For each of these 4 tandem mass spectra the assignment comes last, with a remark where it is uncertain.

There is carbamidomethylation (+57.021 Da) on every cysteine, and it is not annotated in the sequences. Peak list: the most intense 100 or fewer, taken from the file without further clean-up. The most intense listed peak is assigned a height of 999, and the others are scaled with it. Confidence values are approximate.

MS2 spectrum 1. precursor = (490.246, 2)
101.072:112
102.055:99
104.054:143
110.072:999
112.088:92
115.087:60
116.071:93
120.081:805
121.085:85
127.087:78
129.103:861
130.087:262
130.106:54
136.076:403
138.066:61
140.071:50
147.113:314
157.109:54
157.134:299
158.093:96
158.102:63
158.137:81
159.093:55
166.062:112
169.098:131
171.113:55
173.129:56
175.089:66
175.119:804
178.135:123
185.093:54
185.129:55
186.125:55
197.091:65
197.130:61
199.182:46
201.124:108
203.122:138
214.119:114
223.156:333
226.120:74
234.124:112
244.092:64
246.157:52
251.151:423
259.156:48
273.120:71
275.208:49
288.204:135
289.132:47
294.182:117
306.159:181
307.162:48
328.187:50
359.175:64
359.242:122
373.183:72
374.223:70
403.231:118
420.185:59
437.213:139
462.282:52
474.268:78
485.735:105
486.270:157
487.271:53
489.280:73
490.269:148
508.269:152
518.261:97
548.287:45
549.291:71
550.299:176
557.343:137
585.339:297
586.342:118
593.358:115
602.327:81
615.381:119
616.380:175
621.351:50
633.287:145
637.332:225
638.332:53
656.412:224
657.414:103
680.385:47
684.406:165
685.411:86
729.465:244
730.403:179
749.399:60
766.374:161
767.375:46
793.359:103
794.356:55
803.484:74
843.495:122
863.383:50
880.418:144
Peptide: VNESLFDR, 99%
Peaks accounted for: 175.119 y(1), 437.213 y(3), 550.299 y(4), 637.332 y(5), 766.374 y(6), 880.418 y(7), 214.119 b(2), 157.109 y(1)-H2O, 158.093 y(1)-NH3, 273.120 y(2)-NH3, 420.185 y(3)-NH3, 863.383 y(7)-NH3, 197.091 b(2)-NH3, 186.125 a(2), 102.055 E immonium, 112.088 R-NH3 immonium, 120.081 F immonium, 121.085 F immonium M+1, 638.332 y(5) M+1, 767.375 y(6) M+1

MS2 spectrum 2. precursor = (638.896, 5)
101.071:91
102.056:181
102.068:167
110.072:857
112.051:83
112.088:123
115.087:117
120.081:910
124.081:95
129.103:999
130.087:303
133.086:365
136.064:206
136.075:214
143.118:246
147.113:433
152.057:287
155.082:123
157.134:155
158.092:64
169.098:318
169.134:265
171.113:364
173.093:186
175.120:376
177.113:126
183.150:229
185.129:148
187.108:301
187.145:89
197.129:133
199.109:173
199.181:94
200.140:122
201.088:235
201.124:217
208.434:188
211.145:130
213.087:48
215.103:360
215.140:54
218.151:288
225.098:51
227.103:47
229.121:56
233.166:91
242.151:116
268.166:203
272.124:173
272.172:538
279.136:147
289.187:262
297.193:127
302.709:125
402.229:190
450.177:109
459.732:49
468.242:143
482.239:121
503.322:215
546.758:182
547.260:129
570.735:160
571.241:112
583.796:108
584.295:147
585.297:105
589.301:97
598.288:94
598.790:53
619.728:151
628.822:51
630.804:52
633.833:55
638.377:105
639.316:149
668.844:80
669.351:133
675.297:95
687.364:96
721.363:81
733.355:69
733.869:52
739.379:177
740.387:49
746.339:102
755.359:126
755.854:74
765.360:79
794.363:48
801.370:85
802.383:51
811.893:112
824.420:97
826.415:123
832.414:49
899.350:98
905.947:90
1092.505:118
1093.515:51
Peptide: QLRPEDSHEPAKPVAVPTPCHASSCS(+79.97)PR, 80%; alternatively QLRPEDSHEPAKPVAVPTPCHASS(+79.97)CSPR, 5%; alternatively QLRPEDSHEPAKPVAVPTPCHAS(+79.97)SCSPR, 5%
These differ only in where the modification sits.
Peaks accounted for under the best match: 175.120 y(1), 272.172 y(2), 619.728 y(10)++, 242.151 b(2), 739.379 b(6), 826.415 b(7), 482.239 b(8)++, 1092.505 b(9), 546.758 b(9)++, 630.804 b(11)++, 158.092 y(1)-NH3, 675.297 y(6)-H3PO4, 746.339 y(7)-H3PO4, 570.735 y(10)-H3PO4++, 721.363 b(6)-H2O, 101.071 a(1), 268.166 PVA internal, 297.193 PAK internal, 102.056 E immonium, 110.072 H immonium, 112.088 R-NH3 immonium, 547.260 b(9)++ M+1, 571.241 y(10)-H3PO4++ M+1, 740.387 b(6) M+1, 1093.515 b(9) M+1

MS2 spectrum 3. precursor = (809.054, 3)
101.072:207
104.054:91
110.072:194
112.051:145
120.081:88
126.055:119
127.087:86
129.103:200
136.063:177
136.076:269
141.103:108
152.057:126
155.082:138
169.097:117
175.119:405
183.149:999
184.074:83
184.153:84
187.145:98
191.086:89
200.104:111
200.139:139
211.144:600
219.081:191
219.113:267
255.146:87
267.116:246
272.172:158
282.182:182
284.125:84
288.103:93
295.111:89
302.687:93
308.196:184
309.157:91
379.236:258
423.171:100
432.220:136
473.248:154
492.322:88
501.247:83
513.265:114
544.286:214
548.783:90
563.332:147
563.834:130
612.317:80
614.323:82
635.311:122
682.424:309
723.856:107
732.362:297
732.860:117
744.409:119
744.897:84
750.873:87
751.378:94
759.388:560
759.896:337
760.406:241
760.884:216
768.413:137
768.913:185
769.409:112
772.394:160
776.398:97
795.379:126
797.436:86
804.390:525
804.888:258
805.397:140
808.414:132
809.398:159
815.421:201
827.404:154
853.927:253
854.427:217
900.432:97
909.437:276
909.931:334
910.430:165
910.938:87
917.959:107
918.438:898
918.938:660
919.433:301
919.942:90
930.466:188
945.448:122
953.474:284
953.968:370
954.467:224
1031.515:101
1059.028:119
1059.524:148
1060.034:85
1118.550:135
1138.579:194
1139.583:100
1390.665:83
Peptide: LPPIAPPNHSNASTGTGTLS(+79.97)AGER, 98%
Peaks accounted for: 175.119 y(1), 432.220 y(4), 211.144 b(2), 308.196 b(3), 492.322 b(5), 501.247 y(5)-H3PO4, 614.323 y(6)-H3PO4, 772.394 y(8)-H3PO4, 930.466 y(10)-H3PO4, 1031.515 y(11)-H3PO4, 1118.550 y(12)-H3PO4, 1390.665 y(15)-H3PO4, 918.438 y(19)-H3PO4++, 953.968 y(20)-H3PO4++, 1059.028 y(22)-H3PO4++, 183.149 a(2), 776.398 parent-H3PO4+++, 282.182 PIA internal, 309.157 PPN internal, 379.236 PPIA internal, 110.072 H immonium, 184.153 a(2) M+1, 918.938 y(19)-H3PO4++ M+1, 919.433 y(19)-H3PO4++ M+2, 919.942 y(19)-H3PO4++ M+3, 954.467 y(20)-H3PO4++ M+1, 1059.524 y(22)-H3PO4++ M+1, 1060.034 y(22)-H3PO4++ M+2

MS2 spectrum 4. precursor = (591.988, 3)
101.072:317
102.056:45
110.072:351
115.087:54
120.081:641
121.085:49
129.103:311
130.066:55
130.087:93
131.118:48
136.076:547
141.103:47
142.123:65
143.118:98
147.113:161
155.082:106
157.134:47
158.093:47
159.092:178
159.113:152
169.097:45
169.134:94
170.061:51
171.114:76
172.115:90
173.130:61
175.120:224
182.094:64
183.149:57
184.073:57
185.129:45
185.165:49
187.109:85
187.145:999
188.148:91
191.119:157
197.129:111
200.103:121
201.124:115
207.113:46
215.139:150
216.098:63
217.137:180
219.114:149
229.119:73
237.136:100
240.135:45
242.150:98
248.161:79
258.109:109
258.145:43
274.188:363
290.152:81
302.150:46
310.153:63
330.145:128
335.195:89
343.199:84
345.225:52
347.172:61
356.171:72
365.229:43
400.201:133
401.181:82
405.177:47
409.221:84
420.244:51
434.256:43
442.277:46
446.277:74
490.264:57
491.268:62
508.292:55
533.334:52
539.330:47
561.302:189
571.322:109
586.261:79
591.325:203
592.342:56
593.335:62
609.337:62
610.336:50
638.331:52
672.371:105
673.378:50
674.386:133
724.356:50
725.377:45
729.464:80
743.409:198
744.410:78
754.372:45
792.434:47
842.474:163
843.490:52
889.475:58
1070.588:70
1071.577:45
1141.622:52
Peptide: IGAGEVGTSISQLATDVR, 90%
Peaks accounted for: 175.120 y(1), 274.188 y(2), 490.264 y(4), 561.302 y(5), 674.386 y(6), 889.475 y(8), 171.114 b(2), 242.150 b(3), 158.093 y(1)-NH3, 1071.577 y(10)-H2O, 754.372 b(9)-H2O, 143.118 a(2), 101.072 Q immonium, 102.056 E immonium
Another precursor seems to contribute: TIQAFAADIVATHVSTK, charge 3, m/z 591.66; its peaks: 147.113 y(1), 215.139 b(2), 248.161 y(2), 335.195 y(3), 343.199 b(3), 571.322 y(5), 672.371 y(6), 743.409 y(7), 842.474 y(8), 1070.588 y(10), 1141.622 y(11)

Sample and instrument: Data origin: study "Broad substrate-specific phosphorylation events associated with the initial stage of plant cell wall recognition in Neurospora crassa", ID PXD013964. Organism(s): Neurospora crassa. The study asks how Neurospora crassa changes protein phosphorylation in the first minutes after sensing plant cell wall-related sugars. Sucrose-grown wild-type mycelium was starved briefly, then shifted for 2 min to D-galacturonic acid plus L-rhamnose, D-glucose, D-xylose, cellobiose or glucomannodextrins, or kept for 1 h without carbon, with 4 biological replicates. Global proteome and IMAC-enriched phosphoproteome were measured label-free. Protein cleavage by trypsin. Note that the instrument was Q Exactive.